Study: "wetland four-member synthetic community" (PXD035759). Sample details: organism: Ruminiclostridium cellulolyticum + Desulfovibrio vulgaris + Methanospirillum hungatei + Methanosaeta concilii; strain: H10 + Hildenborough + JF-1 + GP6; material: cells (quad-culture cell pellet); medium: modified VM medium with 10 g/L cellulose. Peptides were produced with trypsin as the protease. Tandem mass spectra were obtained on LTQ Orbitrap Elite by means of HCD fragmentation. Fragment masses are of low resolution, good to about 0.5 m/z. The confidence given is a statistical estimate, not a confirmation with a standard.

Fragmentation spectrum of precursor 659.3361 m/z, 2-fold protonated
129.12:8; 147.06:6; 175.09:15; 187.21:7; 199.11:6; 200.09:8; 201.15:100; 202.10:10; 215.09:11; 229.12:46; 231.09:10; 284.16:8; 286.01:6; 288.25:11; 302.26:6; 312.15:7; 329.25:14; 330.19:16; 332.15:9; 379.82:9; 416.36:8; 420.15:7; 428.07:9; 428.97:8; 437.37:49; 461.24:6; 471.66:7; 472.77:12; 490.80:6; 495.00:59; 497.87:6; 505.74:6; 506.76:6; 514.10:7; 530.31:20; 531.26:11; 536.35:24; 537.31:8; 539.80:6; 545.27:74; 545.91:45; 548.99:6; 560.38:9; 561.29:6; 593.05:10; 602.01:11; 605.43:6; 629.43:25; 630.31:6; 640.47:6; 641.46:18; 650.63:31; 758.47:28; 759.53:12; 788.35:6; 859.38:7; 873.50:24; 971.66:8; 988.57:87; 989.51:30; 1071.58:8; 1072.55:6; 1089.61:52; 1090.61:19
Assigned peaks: {"y1 +R": 175.09, "y2 +I": 288.25, "y3 +K": 416.36, "y4 +N": 530.31, "y5 +V": 629.43, "y6 +E": 758.47, "y6^2+": 379.82, "y7 +D": 873.50, "y7^2+": 437.37, "y8 +D": 988.57, "y8^2+": 495.00, "y9 +T": 1089.61, "y9^2+": 545.27, "y10^2+ +L": 602.01, "b2 +DL": 229.12, "b3 +T": 330.19, "b5 +DD": 560.38, "b7 +EV": 788.35, "y9-H2O": 1071.58, "y9-H2O^2+": 536.35, "y10-H2O^2+": 593.05, "b3-H2O": 312.15, "a2": 201.15, "a3": 302.26, "p-H2O^2+": 650.63, "y5 isotope": 630.31, "y6 isotope": 759.53, "y8 isotope": 989.51, "y9 isotope": 1090.61}
Top hit: DLTDDEVNKIR 99%
PTMs: none; Molecular formula: C54H92N16O22; Precursor error: +0.3 ppm; Protein: Small ribosomal subunit protein uS13 (rpsM, B8I805); Residues: 47-57